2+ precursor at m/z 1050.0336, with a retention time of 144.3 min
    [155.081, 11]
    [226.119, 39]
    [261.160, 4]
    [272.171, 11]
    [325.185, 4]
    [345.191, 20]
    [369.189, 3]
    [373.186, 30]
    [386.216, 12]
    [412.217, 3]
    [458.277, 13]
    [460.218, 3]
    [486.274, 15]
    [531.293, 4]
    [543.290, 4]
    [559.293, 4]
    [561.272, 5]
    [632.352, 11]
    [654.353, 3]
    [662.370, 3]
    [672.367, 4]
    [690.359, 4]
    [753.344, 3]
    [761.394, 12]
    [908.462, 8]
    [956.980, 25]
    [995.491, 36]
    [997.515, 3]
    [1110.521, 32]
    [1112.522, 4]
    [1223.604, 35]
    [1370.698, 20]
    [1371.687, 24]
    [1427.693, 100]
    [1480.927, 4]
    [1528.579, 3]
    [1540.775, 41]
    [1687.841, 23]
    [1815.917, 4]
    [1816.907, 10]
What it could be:
#1 VSPGAFLGFLDSFEFVNPR: 0.99
Molecular formula: C100H143N23O27
Theoretical neutral mass: 2098.0524 Da
Error: +0.1 ppm
Cleavages seen: 13 of 18
Taxon: Bdellovibrio bacteriovorus
Measured neutral mass: 2098.053 Da
Peak identities:
1427.693 y12
1540.775 y13
226.119 int(PGA)
995.491 y8
1223.604 y10
1110.521 y9
373.186 int(PGAF)
956.980 y17 2+
1687.841 y14
386.216 y3
761.394 y6
155.081 int(PG)
632.352 y5
272.171 y2
908.462 y7
543.290 int(PGAFLG)
1815.917 y16
672.367 b7
531.293 a6
559.293 b6
261.160 int(FL)
412.217 b5
654.353 b7-H2O
369.189 y3-NH3

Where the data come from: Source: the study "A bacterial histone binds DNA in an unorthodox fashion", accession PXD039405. Sample conditions: organism: Bdellovibrio bacteriovorus; material: cells; extract: whole cell extract; method: Q Exactive, HCD, 120 min gradient. The proteins underwent trypsin digestion. Spectra were acquired by HCD fragmentation.